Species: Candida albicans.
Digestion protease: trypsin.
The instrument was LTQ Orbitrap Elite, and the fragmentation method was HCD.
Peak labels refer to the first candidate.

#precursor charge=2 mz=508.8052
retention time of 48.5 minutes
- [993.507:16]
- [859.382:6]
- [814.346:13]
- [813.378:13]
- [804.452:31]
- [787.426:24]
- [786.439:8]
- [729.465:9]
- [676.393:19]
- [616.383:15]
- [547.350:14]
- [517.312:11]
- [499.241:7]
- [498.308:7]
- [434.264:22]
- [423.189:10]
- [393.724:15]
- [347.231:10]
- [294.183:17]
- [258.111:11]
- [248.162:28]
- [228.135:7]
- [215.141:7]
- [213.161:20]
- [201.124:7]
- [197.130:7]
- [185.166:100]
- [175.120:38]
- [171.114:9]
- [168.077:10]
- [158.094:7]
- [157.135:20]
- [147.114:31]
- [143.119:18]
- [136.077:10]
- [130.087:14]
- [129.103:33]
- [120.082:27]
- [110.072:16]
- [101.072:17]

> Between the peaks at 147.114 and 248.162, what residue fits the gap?
The difference is 101.048, which corresponds to threonine (T), residue mass 101.048.

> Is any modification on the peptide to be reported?
No modification to report.

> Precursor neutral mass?
That works out to 1015.596 Da: (m/z − 1.00728) × 2.

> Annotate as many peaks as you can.
a2 (185.166) | y1-H2O (129.103) | y7 (804.452) | y1 (147.114) | y2 (248.162) | y7-NH3 (787.426) | y4 (434.264) | b2 (213.161) | y6 (676.393) | Q immonium (101.072) | y7-H2O++ (393.724) | y5 (547.350) | y1-NH3 (130.087) | internal QE (258.111) | y3 (347.231) | y7-H2O (786.439) | internal VQ (228.135) | internal LS (201.124)

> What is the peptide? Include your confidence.
LVQELSVTK
ID confidence: confident, 99%
Could also be: -

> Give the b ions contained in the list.
b2.

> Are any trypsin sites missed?
No, none.